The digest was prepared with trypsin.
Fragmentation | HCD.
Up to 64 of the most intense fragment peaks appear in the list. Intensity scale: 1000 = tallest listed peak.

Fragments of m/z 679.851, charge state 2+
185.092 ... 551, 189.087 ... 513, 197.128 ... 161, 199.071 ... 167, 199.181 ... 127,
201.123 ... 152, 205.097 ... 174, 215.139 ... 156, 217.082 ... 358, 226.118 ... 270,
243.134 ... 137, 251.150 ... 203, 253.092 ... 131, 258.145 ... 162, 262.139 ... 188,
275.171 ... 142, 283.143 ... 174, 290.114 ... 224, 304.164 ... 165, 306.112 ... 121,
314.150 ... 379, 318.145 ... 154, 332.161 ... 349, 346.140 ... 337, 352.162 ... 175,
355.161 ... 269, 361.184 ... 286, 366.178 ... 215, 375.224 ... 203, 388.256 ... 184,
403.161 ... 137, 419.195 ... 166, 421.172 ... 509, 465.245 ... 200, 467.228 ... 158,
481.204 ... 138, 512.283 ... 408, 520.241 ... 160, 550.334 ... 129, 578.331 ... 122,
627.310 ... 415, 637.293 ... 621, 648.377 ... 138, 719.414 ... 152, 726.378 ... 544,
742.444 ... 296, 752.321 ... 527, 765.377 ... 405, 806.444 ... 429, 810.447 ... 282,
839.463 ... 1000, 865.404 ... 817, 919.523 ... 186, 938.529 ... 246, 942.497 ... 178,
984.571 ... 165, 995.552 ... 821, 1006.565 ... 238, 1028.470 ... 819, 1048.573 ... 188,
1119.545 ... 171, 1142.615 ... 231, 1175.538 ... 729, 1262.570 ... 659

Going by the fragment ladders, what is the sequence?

The neutral mass is 1357.687 Da for the 2+ precursor at m/z 679.851.

y ladder as read from the C-terminus, with water plus a proton (19.018) as the base:
y2 262.139: +243.121 = possibly D + K, or R + S (order not shown)
y3 375.224: +113.085 = L/I
y4 512.283: +137.059 = H
y5 627.310: +115.027 = D
y6 726.378: +99.068 = V
y7 839.463: +113.085 = L/I
y8 938.529: +99.066 = V
y9 995.552: +57.023 = G
y10 1142.615: +147.063 = F
From the last y ion to the intact peptide (MH+): 216.08 = possibly C + L/I, or D + T, or E + S (order not shown)

Starting from a proton (1.007), the b series reads from the N-terminus:
b2 217.082: +216.075 = possibly C + L/I, or D + T, or E + S (order not shown)
b4 421.172: +204.090 = possibly F + G (order not shown)
b5 520.241: +99.069 = V

The steps fix <gap 216.075>FGVLVDHL<gap 243.121>, where a mass stands for residues that they leave open. Each L may be isoleucine.

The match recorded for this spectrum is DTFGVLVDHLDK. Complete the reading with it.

216.075 = DT (calculated 216.075)
243.121 = DK (calculated 243.122)
Total: 1357.688 Da calculated, 1357.687 Da from the precursor.

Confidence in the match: almost certain
Peak identities:
a2	189.087
b2-H2O	199.071
b2	217.082
y2	262.139
internal FGV	304.164
b3-H2O	346.140
internal VDH	352.162
internal DHL	366.178
y3	375.224
b4-H2O	403.161
b4	421.172
internal LVDH	465.245
internal DHLD	481.204
y4	512.283
b5	520.241
y5	627.310
y6	726.378
y7	839.463
y8	938.529
y9	995.552
y10	1142.615
Likely co-fragmented peptide: IGDKTYSPQEISAM[Oxidation]ILQK, charge 3, m/z 680.02; its peaks: y2 275.171, y3 388.256, y5 648.377, y6 719.414, b7 765.377, y7 806.444, y8 919.523, y9 1048.573